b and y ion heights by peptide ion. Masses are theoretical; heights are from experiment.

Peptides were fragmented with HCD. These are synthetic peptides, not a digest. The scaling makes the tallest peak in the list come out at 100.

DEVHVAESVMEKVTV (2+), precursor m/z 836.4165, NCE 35
110.071	53	imm H
118.086	5	y1
219.134	16	y2
245.077	28	b2
344.145	3	b3
446.297	12	y4
481.204	100	b4
546.784	6	y10(2+)
575.340	3	y5
580.273	63	b5
651.310	25	b6
664.848	3	y12(2+)
706.380	3	y6
727.353	13	b13(2+)
777.877	5	b14(2+)
780.352	29	b7
867.384	23	b8
892.481	2	y8
966.453	16	b9
1092.561	7	y10
1097.493	21	b10
1226.536	25	b11
1328.688	2	y12
1354.631	2	b12

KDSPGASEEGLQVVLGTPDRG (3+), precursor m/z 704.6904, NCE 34
232.140	21	y2
244.129	4	b2
331.161	9	b3
444.220	25	y4
479.709	9	b10(2+)
485.235	6	b5
536.251	12	b11(2+)
545.268	15	y5
556.273	10	b6
600.281	18	b12(2+)
602.289	100	y6
643.305	3	b7
649.815	10	b13(2+)
715.373	60	y7
772.347	6	b8
814.442	42	y8
901.390	6	b9
913.510	13	y9
958.411	28	b10
1041.569	5	y10
1071.495	21	b11
1199.554	18	b12
1298.622	6	b13

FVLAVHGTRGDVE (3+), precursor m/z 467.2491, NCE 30
148.060	10	y1
247.144	15	b2
360.228	2	b3
435.707	77	y8(2+)
485.241	26	y9(2+)
520.760	25	y10(2+)
577.302	100	y11(2+)
626.836	22	y12(2+)
676.326	4	y6
733.348	46	y7
870.406	30	y8
969.475	7	y9
1040.512	5	y10

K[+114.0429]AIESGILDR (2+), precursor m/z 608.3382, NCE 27
175.119	10	y1
290.146	5	y2
314.182	33	b2
403.230	12	y3
427.266	43	b3
516.314	2	y4
556.309	14	b4
573.336	15	y5
643.341	6	b5
660.367	39	y6
700.362	2	b6
789.410	67	y7
813.446	6	b7
902.494	100	y8
926.531	3	b8
973.531	28	y9
1041.557	4	b9

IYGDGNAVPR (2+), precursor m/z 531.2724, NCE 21
272.172	21	y2
277.155	38	b2
334.176	4	b3
371.240	5	y3
393.199	2	y8(2+)
442.277	4	y4
449.203	5	b4
474.730	22	y9(2+)
556.320	3	y5
613.342	9	y6
620.267	2	b6
691.305	2	b7
728.369	6	y7
785.390	100	y8
790.373	7	b8
948.453	18	y9

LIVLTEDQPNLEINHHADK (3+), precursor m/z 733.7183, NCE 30
147.113	8	y1
227.175	100	b2
262.140	3	y2
326.244	38	b3
333.177	9	y3
439.328	3	b4
470.236	18	y4
607.295	9	y5
644.326	28	y11(2+)
708.355	10	y12(2+)
721.338	18	y6
765.868	19	y13(2+)
830.390	15	y14(2+)
834.422	16	y7
880.914	48	y15(2+)
937.456	37	y16(2+)
963.464	19	y8
986.990	42	y17(2+)
1076.548	7	y9
1190.591	4	y10
1287.644	57	y11
1530.729	3	y13

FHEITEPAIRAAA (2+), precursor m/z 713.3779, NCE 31
285.135	100	b2
388.230	5	y4
414.177	70	b3
527.261	17	b4
628.309	3	b5
633.336	2	b11(2+)
639.844	37	y12(2+)
668.854	6	b12(2+)
669.404	53	y7
757.352	9	b6
798.447	17	y8
899.495	57	y9
1012.579	46	y10
1141.621	76	y11

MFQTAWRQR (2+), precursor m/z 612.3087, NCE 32
175.119	100	y1
279.116	30	b2
303.178	20	y2
358.701	11	y5(2+)
407.175	17	b3
473.254	21	y7(2+)
546.789	43	y8(2+)
645.358	10	y4
716.395	9	y5
817.443	20	y6
921.440	18	b7
1049.499	15	b8

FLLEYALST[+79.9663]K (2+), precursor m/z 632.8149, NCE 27
147.113	5	y1
261.160	68	b2
374.244	13	b3
415.159	6	y3
502.739	5	y8(2+)
503.286	7	b4
528.243	8	y4
599.280	15	y5
666.350	2	b5
737.387	4	b6
762.343	40	y6
850.471	2	b7
891.386	33	y7
1004.470	100	y8
1117.554	22	y9

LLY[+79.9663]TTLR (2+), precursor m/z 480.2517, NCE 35
175.119	26	y1
227.175	10	b2
288.203	9	y2
389.251	10	y3
423.710	13	y6(2+)
470.205	3	b3
490.298	34	y4
733.328	100	y5
846.412	50	y6

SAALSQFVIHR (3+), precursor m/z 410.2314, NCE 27
159.076	100	b2
175.119	30	y1
213.135	3	y3(2+)
230.114	32	b3
262.669	2	y4(2+)
312.178	39	y2
336.203	7	y5(2+)
343.198	10	b4
400.232	10	y6(2+)
425.262	75	y3
430.230	2	b5
443.748	72	y7(2+)
500.290	36	y8(2+)
524.330	66	y4
535.809	47	y9(2+)
571.327	8	y10(2+)
671.399	98	y5
705.357	2	b7
799.457	27	y6
886.489	73	y7
999.573	2	y8